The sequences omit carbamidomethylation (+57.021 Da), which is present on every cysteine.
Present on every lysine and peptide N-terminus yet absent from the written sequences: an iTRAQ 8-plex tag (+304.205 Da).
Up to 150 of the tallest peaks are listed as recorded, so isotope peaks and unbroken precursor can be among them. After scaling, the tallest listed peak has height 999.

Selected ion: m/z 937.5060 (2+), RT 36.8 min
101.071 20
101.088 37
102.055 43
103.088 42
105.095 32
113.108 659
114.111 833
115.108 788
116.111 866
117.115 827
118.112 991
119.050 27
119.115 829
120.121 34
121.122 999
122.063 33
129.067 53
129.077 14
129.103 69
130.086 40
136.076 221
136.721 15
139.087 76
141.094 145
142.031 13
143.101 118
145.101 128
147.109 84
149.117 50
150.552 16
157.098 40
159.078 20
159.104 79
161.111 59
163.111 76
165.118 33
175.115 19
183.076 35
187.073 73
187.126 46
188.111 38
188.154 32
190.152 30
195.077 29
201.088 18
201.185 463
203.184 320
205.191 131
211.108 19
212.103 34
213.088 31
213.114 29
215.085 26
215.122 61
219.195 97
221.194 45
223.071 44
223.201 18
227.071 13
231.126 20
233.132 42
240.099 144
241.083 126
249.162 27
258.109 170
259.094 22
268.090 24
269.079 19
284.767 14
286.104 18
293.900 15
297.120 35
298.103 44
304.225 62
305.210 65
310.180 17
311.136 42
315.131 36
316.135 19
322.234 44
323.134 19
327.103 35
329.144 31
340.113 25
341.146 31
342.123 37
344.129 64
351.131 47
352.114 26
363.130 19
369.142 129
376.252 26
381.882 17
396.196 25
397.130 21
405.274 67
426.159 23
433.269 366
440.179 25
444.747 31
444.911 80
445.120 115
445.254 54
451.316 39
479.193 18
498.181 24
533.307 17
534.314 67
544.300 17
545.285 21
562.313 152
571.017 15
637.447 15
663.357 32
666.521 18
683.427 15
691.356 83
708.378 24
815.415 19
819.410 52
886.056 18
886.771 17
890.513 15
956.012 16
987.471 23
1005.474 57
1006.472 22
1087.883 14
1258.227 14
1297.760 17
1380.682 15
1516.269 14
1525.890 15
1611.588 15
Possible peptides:
- QEEQADAALYK, 99%
Modified residues: only the fixed ones; Formula: C68[13C]14H132N20[15N]2O27; Bond coverage: 6 of 10; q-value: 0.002; Precursor neutral mass: 1872.997 Da; Residues the ladder does not order: A5-D6, A7-Y10
Annotated peaks: 451.32 -> y1 +K, 433.27 -> b1 +Q, 562.31 -> b2 +E, 691.36 -> b3 +E, 819.41 -> b4 +Q, 1005.47 -> b6 +AD, 544.30 -> b2-H2O, 545.29 -> b2-NH3, 987.47 -> b6-H2O, 405.27 -> a1, 534.31 -> a2, 663.36 -> a3, 101.07 -> imm Q, 102.06 -> imm E, 136.08 -> imm Y, 305.21 -> intact tag, 113.11 -> tag reporter, 114.11 -> tag reporter, 115.11 -> tag reporter, 116.11 -> tag reporter, 117.12 -> tag reporter, 118.11 -> tag reporter, 119.12 -> tag reporter, 120.12 -> tag reporter, 121.12 -> tag reporter, 1006.47 -> b6 M+1

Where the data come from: The sample derives from Rattus rattus. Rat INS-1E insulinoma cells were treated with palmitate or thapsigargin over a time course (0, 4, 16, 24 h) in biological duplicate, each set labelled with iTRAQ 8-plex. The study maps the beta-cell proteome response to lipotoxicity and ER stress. Experimental condition: material: INS-1E insulinoma cells; strain: INS-1E. The protein sample was treated with trypsin for digestion. Fragment spectra were generated by HCD and measured on LTQ Orbitrap Velos.